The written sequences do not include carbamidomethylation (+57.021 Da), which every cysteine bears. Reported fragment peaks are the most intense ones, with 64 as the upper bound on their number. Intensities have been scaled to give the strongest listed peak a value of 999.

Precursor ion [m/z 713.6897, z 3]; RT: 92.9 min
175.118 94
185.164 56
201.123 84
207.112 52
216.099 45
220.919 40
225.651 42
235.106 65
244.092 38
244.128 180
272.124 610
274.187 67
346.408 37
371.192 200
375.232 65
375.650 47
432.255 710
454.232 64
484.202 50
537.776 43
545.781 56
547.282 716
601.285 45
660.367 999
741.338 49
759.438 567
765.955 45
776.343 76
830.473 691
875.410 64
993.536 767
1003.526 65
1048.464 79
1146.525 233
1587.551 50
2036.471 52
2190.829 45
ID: DGVVTEGTSSNVYAVIN[+0.9840]GTVR
Certainty: 0.99
Modified residues: deamidation on N17
Calculated mass: 2138.0491 Da
Precursor mass error: -0.9 ppm
Cleavages seen: 12 of 20
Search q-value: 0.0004
Source protein: D-alanine aminotransferase (dat, O07597)
Observed mass: 2138.047 Da
Order taken from the database: D1-V3, T5-E6, G7-V12
Fragment assignments:
175.118 94 y1+
185.164 56 n/a
201.123 84 VT internal
207.112 52 YA-CO internal
216.099 45 n/a
220.919 40 n/a
225.651 42 n/a
235.106 65 YA internal
244.092 38 n/a
244.128 180 a3+
272.124 610 b3+
274.187 67 y2+
346.408 37 n/a
371.192 200 b4+
375.232 65 y3+
375.650 47 n/a
432.255 710 y4+
454.232 64 b5-H2O+
484.202 50 n/a
537.776 43 n/a
545.781 56 n/a
547.282 716 y5+
601.285 45 b6+
660.367 999 y6+
741.338 49 b8-H2O+
759.438 567 y7+
765.955 45 n/a
776.343 76 n/a
830.473 691 y8+
875.410 64 n/a
993.536 767 y9+
1003.526 65 n/a
1048.464 79 n/a
1146.525 233 b12+
1587.551 50 n/a
2036.471 52 n/a
2190.829 45 n/a

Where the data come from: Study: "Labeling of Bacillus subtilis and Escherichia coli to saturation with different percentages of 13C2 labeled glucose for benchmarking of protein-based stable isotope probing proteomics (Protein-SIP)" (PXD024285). The study covers Escherichia coli and Bacillus subtilis subsp. subtilis 6051-HGW. The sample: strain: ATCC 6051; material: cells; medium: Bacillus minimal medium with glucose; treatment: glucose-2-13C labeling; dose: 0% 13C2 glucose (natural abundance). Digestion: trypsin. Measured on Q Exactive Plus (HCD).